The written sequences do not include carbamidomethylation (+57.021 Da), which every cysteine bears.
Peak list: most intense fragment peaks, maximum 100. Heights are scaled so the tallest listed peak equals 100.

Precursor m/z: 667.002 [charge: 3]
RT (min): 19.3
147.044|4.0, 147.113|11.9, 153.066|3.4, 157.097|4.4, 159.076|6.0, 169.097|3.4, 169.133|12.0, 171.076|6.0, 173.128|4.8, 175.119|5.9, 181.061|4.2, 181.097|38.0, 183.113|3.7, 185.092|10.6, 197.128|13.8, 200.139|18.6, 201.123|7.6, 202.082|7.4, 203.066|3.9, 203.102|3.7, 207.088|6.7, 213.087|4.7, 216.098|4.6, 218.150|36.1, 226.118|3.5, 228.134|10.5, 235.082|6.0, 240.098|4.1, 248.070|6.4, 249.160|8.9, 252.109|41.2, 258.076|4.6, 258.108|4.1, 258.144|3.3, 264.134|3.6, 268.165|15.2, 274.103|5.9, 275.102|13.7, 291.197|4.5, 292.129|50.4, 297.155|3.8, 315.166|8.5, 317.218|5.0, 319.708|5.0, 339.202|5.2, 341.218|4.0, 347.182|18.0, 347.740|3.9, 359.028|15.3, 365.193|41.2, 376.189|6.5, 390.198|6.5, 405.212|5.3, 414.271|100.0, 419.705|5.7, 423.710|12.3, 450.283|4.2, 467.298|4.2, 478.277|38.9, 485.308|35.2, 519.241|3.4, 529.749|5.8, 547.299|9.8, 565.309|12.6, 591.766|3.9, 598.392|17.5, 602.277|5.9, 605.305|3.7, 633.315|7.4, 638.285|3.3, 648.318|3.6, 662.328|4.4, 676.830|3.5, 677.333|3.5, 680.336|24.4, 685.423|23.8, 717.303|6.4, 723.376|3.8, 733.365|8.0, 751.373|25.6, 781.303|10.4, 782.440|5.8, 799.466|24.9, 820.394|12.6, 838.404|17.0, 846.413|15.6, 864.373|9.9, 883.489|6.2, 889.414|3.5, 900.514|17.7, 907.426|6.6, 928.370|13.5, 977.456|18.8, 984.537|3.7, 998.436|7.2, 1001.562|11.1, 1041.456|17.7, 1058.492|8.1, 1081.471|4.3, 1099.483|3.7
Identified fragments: {"y4": 414.271, "b2": 252.109, "b3": 365.193, "b4": 478.277, "y2": 218.150, "y5": 485.308, "b7": 751.373, "y8": 799.466, "b6": 680.336, "y7": 685.423, "y2-18": 200.139, "b3-18": 347.182, "y9": 900.514, "y6": 598.392, "b8": 838.404, "APV internal": 268.165, "PV internal": 197.128, "b5": 565.309, "b8-18": 820.394, "PV-28 internal": 169.133, "y1": 147.113, "y10": 1001.562, "TT-18 internal": 185.092, "NI internal": 228.134, "b5-18": 547.299, "NSL internal": 315.166, "b7-18": 733.365, "y2-17": 201.123, "NS internal": 202.082, "b9": 998.436, "b7(2+)": 376.189, "SC internal": 248.070, "y9-17": 883.489, "AS internal": 159.076, "b2-17": 235.082, "SN[Deamidated]A internal": 274.103, "y8-17": 782.440, "b8(2+)": 419.705, "APVA internal": 339.202, "y3": 317.218, "TN internal": 216.098, "b6-18": 662.328, "b10-18": 1081.471, "a4": 450.283, "NII internal": 341.218, "SN[Deamidated] internal": 203.066, "b11-18(2+)": 591.766, "NSL-18 internal": 297.155, "a7": 723.376, "TT internal": 203.102, "y10-17": 984.537, "b10": 1099.483, "AP internal": 169.097}
Hits:
  HNIISN[Deamidated]ASCTTNSLAPVAK	very high
Elemental formula: C83H139N25O30S
Calculated mass: 1997.9840 Da
Bond coverage: 17 of 18
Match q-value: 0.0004
Taxon: Coprothermobacter proteolyticus
Neutral mass: 1997.984 Da

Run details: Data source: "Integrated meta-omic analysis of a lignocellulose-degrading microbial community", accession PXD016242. The sample: organism: SEM1b microbial consortium (Ruminiclostridium thermocellum, Coprothermobacter proteolyticus, Methanothermobacter thermautotrophicus and others); material: cells from culture; medium: spruce cellulose medium; time: 13 h. The digestion used trypsin. Peptides were fragmented with HCD and the spectra were recorded on Q Exactive.